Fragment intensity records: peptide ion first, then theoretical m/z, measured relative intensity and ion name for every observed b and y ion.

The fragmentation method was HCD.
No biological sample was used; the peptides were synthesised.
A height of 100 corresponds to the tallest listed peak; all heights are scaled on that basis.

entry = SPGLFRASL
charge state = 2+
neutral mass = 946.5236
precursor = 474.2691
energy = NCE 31
1. 763.446|100 (y7)
2. 430.753|58 (y8++)
3. 593.341|42 (y5)
4. 706.425|19 (y6)
5. 185.092|15 (b2)
6. 242.114|14 (b3)
7. 446.272|6 (y4)
8. 860.499|6 (y8)
9. 365.206|5 (b7++)
10. 132.102|4 (y1)
11. 355.198|3 (b4)
12. 729.404|3 (b7)
13. 219.134|2 (y2)
14. 816.436|2 (b8)
15. 408.722|1 (b8++)

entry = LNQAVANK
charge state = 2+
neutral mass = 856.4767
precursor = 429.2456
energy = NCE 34
1. 332.193|100 (y3)
2. 261.156|65 (y2)
3. 431.261|65 (y4)
4. 502.298|60 (y5)
5. 228.134|42 (b2)
6. 744.400|35 (y7)
7. 630.357|34 (y6)
8. 147.113|30 (y1)
9. 356.193|15 (b3)
10. 427.230|4 (b4)
11. 216.134|2 (y4++)

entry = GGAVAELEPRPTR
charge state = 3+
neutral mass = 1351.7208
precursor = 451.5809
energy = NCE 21
1. 534.793|100 (y9++)
2. 584.328|24 (y10++)
3. 499.275|19 (y8++)
4. 186.087|10 (b3)
5. 285.156|7 (b4)
6. 434.754|6 (y7++)
7. 313.690|4 (y5++)
8. 619.846|4 (y11++)
9. 356.193|2 (b5)
10. 378.212|2 (y6++)

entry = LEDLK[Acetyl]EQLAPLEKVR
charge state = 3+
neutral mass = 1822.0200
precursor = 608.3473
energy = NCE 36
1. 741.462|100 (y6)
2. 812.499|39 (y7)
3. 925.583|23 (y8)
4. 1182.684|18 (y10)
5. 371.235|16 (y6++)
6. 1053.641|15 (y9)
7. 243.134|14 (b2)
8. 358.161|14 (b3)
9. 531.325|11 (y4)
10. 402.282|10 (y3)
11. 644.409|10 (y5)
12. 175.119|9 (y1)
13. 898.452|8 (b7)
14. 641.350|5 (b5)
15. 770.393|5 (b6)
16. 676.898|4 (y11++)
17. 274.187|3 (y2)
18. 406.753|3 (y7++)
19. 471.245|3 (b4)
20. 790.954|2 (y13++)
21. 321.179|1 (b5++)
22. 385.700|1 (b6++)
23. 591.846|1 (y10++)
24. 1352.790|1 (y11)

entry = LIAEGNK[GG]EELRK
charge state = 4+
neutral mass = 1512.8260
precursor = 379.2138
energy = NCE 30
1. 544.296|100 (y8++)
2. 674.383|61 (y5)
3. 515.786|55 (y7++)
4. 644.336|43 (y10++)
5. 608.818|42 (y9++)
6. 545.341|39 (y4)
7. 416.298|28 (y3)
8. 147.113|25 (y1)
9. 227.175|23 (b2)
10. 458.764|20 (y6++)
11. 303.214|16 (y2)
12. 916.521|10 (y6)
13. 298.213|6 (b3)
14. 344.193|6 (y7+++)
15. 208.653|4 (y3++)
16. 1030.564|4 (y7)